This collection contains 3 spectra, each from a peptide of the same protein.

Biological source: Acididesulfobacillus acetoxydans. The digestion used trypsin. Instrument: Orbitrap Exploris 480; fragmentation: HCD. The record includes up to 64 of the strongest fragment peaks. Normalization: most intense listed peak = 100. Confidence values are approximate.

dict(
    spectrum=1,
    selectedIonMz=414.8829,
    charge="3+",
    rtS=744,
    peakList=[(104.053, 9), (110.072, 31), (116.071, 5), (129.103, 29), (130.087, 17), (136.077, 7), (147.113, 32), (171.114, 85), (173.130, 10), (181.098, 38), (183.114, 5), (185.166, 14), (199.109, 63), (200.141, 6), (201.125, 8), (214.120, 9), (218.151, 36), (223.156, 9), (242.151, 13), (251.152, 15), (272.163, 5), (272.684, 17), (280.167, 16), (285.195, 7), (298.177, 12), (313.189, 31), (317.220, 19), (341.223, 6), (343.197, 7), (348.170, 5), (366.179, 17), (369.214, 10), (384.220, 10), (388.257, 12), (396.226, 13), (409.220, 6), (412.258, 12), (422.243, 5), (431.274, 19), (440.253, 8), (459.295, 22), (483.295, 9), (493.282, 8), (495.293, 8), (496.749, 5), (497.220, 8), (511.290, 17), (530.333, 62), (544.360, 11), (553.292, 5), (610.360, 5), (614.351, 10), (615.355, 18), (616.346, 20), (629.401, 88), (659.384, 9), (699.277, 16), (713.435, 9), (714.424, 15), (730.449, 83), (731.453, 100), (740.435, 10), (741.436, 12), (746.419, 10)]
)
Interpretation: HLDMSDLQRK (confidence 99%)
Annotation: 147.113: y1 | 431.274: y3 | 544.360: y4 | 272.684: y4^2+ | 659.384: y5 | 746.419: y6 | 496.749: y8^2+ | 553.292: y9^2+ | 251.152: b2 | 366.179: b3 | 497.220: b4 | 699.277: b6 | 129.103: y1-H2O | 130.087: y1-NH3 | 348.170: b3-H2O | 223.156: a2 | 104.053: M immonium | 110.072: H immonium

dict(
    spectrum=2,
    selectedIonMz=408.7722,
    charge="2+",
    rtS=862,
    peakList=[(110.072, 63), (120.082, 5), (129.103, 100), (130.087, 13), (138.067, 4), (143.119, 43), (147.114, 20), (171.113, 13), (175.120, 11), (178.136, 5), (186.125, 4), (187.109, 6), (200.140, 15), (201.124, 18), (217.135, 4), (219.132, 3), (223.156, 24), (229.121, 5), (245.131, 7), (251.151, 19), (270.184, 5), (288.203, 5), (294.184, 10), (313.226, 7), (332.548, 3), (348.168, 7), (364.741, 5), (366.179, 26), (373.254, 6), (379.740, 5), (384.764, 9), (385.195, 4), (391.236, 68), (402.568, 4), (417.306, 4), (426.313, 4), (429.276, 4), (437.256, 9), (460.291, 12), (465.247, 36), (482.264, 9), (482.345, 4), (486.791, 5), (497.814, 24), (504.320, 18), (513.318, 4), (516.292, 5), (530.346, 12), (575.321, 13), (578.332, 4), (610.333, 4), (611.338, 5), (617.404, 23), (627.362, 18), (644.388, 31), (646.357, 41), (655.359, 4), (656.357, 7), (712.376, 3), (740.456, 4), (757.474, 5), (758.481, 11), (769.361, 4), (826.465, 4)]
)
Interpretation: AKIIPFK (confidence 99%)
Annotation: 147.114: y1 | 294.184: y2 | 391.236: y3 | 504.320: y4 | 617.404: y5 | 373.254: y6^2+ | 200.140: b2 | 313.226: b3 | 426.313: b4 | 129.103: y1-H2O | 130.087: y1-NH3 | 364.741: y6-NH3^2+ | 120.082: F immonium
Apparently also in the isolation window: HIDVLNNRLK [z=3] - 251.151: b2 | 366.179: b3 | 465.247: b4 | 530.346: y4 | 578.332: b5 | 644.388: y5 | 757.474: y6

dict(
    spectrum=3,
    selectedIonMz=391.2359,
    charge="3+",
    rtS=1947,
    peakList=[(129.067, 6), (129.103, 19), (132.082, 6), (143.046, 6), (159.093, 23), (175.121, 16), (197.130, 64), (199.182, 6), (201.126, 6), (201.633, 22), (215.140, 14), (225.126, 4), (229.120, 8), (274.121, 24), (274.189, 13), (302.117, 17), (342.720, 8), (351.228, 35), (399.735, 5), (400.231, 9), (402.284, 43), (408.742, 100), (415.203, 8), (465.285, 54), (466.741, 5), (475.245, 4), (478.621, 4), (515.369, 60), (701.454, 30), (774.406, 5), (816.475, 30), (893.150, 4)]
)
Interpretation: ELIDWLKVR (confidence 99%)
Annotation: 175.121: y1 | 274.189: y2 | 402.284: y3 | 515.369: y4 | 701.454: y5 | 351.228: y5^2+ | 816.475: y6 | 408.742: y6^2+ | 465.285: y7^2+ | 399.735: y6-H2O^2+ | 400.231: y6-NH3^2+ | 225.126: b2-H2O | 215.140: a2 | 201.126: int(ID-CO) | 229.120: int(ID) | 274.121: int(DW-CO) | 302.117: int(DW) | 415.203: int(IDW) | 159.093: W immonium

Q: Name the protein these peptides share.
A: 8-amino-7-oxononanoate synthase (DEACI_1361, A0A8S0W2I6).

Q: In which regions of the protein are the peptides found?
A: AKIIPFK (148-154), HLDMSDLQRK (155-164), ELIDWLKVR (258-266).

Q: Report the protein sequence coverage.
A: They cover 7% of the protein, 26 of its 396 residues.